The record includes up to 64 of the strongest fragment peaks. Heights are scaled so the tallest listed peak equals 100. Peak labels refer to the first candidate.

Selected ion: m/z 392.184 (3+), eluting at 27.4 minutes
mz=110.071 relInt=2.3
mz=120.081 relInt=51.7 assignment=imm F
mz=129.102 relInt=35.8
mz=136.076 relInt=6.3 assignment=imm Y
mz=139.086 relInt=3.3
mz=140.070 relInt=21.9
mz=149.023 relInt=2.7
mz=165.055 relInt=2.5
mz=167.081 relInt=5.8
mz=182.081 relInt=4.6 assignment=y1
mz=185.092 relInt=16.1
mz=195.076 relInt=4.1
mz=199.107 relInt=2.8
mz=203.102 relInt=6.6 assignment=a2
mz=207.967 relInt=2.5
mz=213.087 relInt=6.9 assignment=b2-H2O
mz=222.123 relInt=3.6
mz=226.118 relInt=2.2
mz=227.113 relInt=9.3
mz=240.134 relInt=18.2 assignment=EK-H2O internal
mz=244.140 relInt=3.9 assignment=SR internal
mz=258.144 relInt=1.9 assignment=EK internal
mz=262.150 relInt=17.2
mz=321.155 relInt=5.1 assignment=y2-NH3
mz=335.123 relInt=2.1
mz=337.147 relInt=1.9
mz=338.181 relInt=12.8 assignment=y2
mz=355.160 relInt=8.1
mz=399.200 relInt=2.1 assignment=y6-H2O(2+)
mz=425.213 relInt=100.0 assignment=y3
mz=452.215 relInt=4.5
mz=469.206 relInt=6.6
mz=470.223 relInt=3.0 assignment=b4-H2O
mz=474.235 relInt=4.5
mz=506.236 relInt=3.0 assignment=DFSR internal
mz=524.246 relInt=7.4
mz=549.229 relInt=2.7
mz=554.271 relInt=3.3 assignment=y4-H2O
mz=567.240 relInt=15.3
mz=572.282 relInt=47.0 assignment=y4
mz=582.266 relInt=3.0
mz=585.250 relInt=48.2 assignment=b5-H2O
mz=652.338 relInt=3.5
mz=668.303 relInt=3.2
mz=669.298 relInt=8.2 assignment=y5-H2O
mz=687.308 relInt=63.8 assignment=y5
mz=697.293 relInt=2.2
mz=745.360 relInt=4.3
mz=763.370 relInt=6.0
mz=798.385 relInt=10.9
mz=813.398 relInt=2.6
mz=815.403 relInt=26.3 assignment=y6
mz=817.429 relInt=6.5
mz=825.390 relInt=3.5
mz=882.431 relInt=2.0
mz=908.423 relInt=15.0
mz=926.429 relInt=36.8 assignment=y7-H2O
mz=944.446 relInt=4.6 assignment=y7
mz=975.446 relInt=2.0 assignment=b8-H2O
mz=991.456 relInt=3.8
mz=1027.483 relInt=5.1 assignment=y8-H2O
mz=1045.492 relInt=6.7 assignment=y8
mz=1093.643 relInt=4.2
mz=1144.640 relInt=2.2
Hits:
* ETEKDFSRY (0.99)
Mods: none
Monoisotopic mass: 1173.5302 Da
Share of listed intensity explained: 65%
Bond coverage: 8 of 8
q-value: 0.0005
Protein match: RNA helicase aquarius (AQR, O60306)
Position in protein: 887-895
Neutral mass: 1173.530 Da

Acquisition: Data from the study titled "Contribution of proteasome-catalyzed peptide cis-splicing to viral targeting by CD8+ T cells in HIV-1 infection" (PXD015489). This sample is of Homo sapiens origin. The sample: strain: C8166; material: T cell line cells; treatment: uninfected; extract: HLA class I-bound peptides (W6/32 immunoprecipitation). Take into account that no protease digestion was applied to these peptides. MS instrument: Orbitrap Fusion Lumos.